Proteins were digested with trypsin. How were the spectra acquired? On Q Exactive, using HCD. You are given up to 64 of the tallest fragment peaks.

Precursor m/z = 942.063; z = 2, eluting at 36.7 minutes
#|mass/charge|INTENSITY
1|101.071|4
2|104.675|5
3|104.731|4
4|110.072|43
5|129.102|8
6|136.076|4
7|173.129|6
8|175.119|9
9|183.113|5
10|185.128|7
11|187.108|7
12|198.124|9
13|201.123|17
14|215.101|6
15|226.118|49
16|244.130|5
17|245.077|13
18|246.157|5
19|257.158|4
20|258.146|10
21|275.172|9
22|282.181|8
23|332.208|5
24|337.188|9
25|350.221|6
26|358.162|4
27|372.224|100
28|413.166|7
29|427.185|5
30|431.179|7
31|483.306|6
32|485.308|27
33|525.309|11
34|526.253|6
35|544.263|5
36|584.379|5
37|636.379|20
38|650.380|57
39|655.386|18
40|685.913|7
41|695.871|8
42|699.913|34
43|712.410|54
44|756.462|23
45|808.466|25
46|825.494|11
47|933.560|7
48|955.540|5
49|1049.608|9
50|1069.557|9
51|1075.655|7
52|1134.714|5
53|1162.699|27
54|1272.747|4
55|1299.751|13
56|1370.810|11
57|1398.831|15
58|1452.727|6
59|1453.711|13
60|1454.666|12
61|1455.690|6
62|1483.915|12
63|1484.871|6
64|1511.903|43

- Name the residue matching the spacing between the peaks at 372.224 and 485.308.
  The step is 113.084; leucine or isoleucine (L/I) has residue mass 113.084 and matches it.

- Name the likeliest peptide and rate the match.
  1. ALAARPLDIQLHVLPQK 0.99

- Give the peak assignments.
  372.224 is y3 | 650.380 is b12(2+) | 226.118 is internal PQ | 110.072 is H immonium | 1511.903 is b14 | 699.913 is b13(2+) | 485.308 is y4 | 1162.699 is b11 | 808.466 is b8 | 756.462 is b14(2+) | 1398.831 is b13 | 1299.751 is b12 | 1483.915 is a14 | 525.309 is b10(2+) | 258.146 is y2-NH3 | 198.124 is internal PQ-CO | 1049.608 is b10 | 275.172 is y2 | 129.102 is y1-H2O | 1075.655 is y9 | 185.128 is b2 | 350.221 is internal LHV | 483.306 is b5 | 584.379 is y5 | 101.071 is Q immonium | 257.158 is y2-H2O

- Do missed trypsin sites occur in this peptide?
  No missed sites.

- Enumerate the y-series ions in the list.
  y2, y3, y4, y5 and y9.